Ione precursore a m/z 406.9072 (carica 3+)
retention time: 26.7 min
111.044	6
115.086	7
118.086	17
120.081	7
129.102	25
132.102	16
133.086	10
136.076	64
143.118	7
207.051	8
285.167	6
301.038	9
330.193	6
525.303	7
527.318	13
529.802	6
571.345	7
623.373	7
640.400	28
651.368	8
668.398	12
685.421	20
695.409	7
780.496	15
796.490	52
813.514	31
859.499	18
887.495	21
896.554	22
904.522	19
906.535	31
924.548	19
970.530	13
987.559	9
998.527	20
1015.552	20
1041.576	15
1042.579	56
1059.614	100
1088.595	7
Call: RRQQVKQYL
Conf.: near certain, 99%
Runners-up: none
Chemical formula: C53H91N19O14; Precursor mass error: +0.4 ppm; Intensity explained: 33%; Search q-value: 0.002; Organism: Homo sapiens; Observed mass: 1217.700 Da; Order not shown by the fragments: R1-Q4
Explained peaks: 132.102 is y_1, 285.167 is b_4²⁺, 668.398 is b_5, 796.490 is b_6, 924.548 is b_7, 651.368 is b_5-NH3, 906.535 is b_7-H2O, 640.400 is a_5, 896.554 is a_7, 136.076 is imm(Y)

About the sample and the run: Organism of origin: Homo sapiens. The sample: material: lung tumor tissue; clinical group: non-small cell lung carcinoma; extract: MHC class I immunoprecipitation (W6/32), eluted peptides. The samples were not digested with a protease. The peptides were measured on orbitrap.